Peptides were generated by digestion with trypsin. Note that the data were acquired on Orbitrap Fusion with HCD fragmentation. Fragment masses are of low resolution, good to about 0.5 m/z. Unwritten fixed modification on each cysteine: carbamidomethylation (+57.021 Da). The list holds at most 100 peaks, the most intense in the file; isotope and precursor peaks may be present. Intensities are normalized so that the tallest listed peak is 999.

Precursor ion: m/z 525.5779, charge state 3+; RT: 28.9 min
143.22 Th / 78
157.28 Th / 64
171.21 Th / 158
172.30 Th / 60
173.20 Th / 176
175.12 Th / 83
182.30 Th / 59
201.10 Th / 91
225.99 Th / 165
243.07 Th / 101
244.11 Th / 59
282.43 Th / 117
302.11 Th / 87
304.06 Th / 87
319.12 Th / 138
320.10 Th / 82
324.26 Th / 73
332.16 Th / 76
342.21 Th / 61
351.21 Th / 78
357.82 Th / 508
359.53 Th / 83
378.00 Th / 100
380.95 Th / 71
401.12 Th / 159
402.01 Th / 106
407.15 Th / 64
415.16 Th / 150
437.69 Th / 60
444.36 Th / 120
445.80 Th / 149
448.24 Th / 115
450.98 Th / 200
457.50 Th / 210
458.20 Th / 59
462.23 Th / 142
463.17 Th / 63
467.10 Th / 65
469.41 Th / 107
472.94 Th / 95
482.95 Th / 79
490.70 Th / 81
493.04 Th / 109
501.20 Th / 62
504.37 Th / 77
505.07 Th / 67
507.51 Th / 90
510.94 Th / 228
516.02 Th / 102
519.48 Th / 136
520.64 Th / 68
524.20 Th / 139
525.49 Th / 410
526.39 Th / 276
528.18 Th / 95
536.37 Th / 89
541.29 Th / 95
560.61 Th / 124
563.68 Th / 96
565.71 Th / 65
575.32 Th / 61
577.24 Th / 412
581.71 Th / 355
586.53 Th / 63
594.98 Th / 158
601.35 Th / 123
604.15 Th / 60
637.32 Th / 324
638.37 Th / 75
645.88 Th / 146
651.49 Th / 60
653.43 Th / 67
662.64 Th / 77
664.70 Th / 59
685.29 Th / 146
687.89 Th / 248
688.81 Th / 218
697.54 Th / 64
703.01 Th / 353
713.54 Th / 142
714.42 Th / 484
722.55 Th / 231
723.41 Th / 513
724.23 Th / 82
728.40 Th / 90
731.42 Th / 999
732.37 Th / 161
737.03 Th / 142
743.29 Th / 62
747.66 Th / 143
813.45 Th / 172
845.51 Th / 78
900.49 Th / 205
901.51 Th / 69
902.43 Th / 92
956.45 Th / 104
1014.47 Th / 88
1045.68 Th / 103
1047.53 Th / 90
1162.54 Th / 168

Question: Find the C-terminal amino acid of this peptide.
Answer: Arginine, symbol R.

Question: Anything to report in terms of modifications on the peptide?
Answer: No modification to report.

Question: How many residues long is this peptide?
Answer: Length: 14 residues.

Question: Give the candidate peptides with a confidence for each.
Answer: IGNQDFSVHEESGR
Assignment confidence: firm

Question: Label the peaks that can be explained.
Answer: a2 143.22, b2 171.21, y1 175.12, y3 319.12, y6++ 357.82, y4 448.24, y8++ 450.98, y5 577.24, y10++ 581.71, y11++ 645.88, y12++ 703.01, y6 714.42, y13++ 731.42, y7 813.45, y8 900.49, y8 13C 901.51, y9 1047.53, y10 1162.54

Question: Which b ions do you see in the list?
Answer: b2.

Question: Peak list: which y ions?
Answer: y1, y3, y4, y5, y6, y7, y8, y9, y10, y11, y12 and y13.